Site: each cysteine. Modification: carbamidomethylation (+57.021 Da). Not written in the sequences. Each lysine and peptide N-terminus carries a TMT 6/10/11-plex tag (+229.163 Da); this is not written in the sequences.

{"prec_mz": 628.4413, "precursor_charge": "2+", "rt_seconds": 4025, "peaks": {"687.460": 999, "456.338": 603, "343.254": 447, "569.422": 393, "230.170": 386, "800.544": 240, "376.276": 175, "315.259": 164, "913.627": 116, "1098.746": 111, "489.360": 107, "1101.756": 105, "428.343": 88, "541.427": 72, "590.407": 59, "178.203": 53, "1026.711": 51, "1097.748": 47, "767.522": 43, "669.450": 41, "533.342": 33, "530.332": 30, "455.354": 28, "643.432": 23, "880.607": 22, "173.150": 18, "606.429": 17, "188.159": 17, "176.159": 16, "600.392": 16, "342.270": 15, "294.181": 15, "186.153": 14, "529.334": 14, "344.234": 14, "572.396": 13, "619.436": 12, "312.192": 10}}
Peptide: LIIPTLK
Match probability: 95%
Chemical formula: C55[13C]8H112N10[15N]2O13; Calculated mass: 1254.8681 Da; Precursor mass error: -0.0 ppm; Matched intensity: 87%; Bonds covered: 6 of 6; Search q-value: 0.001; Residues the ladder does not order: none
Marked peaks:
- 687.46: y4
- 456.34: b2
- 343.25: b1
- 569.42: b3
- 230.17: cleaved tag
- 800.54: y5
- 376.28: y1
- 315.26: a1
- 913.63: y6
- 489.36: y2
- 428.34: a2
- 541.43: a3
- 590.41: y3
- 767.52: b5
- 669.45: y4-H2O
- 880.61: b6
- 294.18: int IPT-H2O
- 344.23: y4²⁺
- 572.40: y3-H2O
- 619.44: prec-H2O²⁺
- 312.19: int IPT

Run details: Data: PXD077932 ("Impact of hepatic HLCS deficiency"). The biological material was derived from Mus musculus. Sample conditions: run type: fraction series; material: liver; genotype: Hlcs floxed; time: 24 h fasted; tmt mix: eGFP-injected control and iCre-injected Hlcs liver knockout; fraction: 23. Digestion: trypsin. Instrument = Orbitrap Fusion Lumos; fragmentation = HCD.